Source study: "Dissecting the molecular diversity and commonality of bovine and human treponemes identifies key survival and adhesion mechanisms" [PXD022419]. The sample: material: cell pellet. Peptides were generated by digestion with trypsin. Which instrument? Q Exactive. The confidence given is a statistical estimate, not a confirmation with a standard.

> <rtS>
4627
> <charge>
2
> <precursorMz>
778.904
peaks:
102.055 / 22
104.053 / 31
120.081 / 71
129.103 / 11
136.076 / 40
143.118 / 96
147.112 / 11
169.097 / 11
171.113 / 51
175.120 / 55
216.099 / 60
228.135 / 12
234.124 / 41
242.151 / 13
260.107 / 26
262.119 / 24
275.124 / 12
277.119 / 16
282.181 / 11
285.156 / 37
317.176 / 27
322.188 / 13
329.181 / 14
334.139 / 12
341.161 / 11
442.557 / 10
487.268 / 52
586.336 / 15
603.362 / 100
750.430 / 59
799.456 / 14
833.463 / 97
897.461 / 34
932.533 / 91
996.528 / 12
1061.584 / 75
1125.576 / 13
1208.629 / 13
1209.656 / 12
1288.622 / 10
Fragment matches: 175.12 is y1 +R; 322.19 is y2 +F; 603.36 is y5 +PAI; 750.43 is y6 +F; 897.46 is y7 +M[Oxidation]; 996.53 is y8 +V; 1125.58 is y9 +E; 171.11 is b2 +GL; 285.16 is b3 +N; 586.34 is y5-NH3; 833.46 is y7-CH4SO; 932.53 is y8-CH4SO; 1061.58 is y9-CH4SO; 143.12 is a2; 169.10 is internal PA; 228.14 is internal LN; 234.12 is internal NF-CO; 262.12 is internal NF; 277.12 is internal FE; 282.18 is internal PAI; 102.06 is immonium E; 104.05 is immonium M; 120.08 is immonium F
Peptide call: GLNFEVM[Oxidation]FPAIFR, 0.99
Formula: C74H109N17O18S; Calculated mass: 1555.7857 Da; Intensity explained: 74%; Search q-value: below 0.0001; Protein match: Lipoprotein (FUT82_14450, A0AAE6M8L7); Observed mass: 1555.793 Da; Order not shown by the fragments: G1-L2, P9-I11